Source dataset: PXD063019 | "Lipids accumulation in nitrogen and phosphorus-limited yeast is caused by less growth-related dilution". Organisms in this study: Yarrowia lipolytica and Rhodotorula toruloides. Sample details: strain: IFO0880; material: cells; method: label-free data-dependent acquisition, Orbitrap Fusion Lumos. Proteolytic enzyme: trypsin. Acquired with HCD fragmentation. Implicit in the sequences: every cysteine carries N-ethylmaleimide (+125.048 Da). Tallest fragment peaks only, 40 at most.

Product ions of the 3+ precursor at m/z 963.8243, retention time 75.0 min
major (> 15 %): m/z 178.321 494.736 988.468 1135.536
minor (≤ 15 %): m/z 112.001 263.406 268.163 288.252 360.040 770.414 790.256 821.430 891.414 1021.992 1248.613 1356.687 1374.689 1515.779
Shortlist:
1. YAHLSVVSTVSTEPVALFPPSSSSPSSR (60%)
Precursor neutral mass: 2888.451 Da
Peak assignments: 891.414 (y9+) | 988.468 (y10+) | 494.736 (y10++) | 1135.536 (y11+) | 1248.613 (y12+) | 1515.779 (y15+) | 770.414 (b7+) | 1374.689 (b13+) | 821.430 (b16++) | 1356.687 (b13-H2O+) | 268.163 (internal PVA)